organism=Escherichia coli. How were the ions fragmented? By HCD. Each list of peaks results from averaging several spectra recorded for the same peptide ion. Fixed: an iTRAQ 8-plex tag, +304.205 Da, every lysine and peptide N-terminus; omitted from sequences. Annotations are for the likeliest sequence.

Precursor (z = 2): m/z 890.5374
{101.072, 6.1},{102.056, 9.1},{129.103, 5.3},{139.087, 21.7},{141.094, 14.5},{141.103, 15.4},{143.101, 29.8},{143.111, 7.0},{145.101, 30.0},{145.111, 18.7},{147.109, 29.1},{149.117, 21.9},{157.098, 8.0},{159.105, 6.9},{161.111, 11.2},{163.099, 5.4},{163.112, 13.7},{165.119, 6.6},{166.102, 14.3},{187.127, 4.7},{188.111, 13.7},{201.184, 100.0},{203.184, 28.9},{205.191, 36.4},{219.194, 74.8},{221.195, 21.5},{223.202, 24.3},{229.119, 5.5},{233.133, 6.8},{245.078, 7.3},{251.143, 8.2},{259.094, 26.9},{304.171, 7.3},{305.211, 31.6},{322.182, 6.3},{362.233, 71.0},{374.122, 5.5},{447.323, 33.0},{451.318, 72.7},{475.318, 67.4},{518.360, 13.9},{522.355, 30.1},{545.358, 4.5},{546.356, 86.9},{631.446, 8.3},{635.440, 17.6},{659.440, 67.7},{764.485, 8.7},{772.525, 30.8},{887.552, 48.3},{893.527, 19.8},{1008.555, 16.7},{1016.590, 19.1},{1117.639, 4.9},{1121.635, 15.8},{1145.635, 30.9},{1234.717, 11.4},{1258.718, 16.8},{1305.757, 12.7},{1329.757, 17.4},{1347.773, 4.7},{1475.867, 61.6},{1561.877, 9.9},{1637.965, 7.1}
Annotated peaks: 451.32 (y1 +K), 522.36 (y2 +A), 635.44 (y3 +L), 764.49 (y4 +E), 893.53 (y5 +E), 1008.56 (y6 +D), 1121.64 (y7 +L), 1234.72 (y8 +L), 1305.76 (y9 +A), 362.23 (b1 +G), 475.32 (b2 +L), 546.36 (b3 +A), 659.44 (b4 +L), 772.53 (b5 +L), 887.55 (b6 +D), 1016.59 (b7 +E), 1145.64 (b8 +E), 1258.72 (b9 +L), 1329.76 (b10 +A), 447.32 (a2), 518.36 (a3), 631.45 (a4), 1117.64 (a8), 229.12 (internal LD), 245.08 (internal DE), 259.09 (internal EE), 374.12 (internal DEE), 102.06 (imm. E), 305.21 (whole tag)
Peptide call: GLALLDEELAK
P(correct): 0.99
Mods: only the fixed ones
Chemical formula: C66[13C]14H138N18[15N]2O24
Share of listed intensity explained: 54%
Organism: Escherichia coli
Residues whose order the peaks leave open: none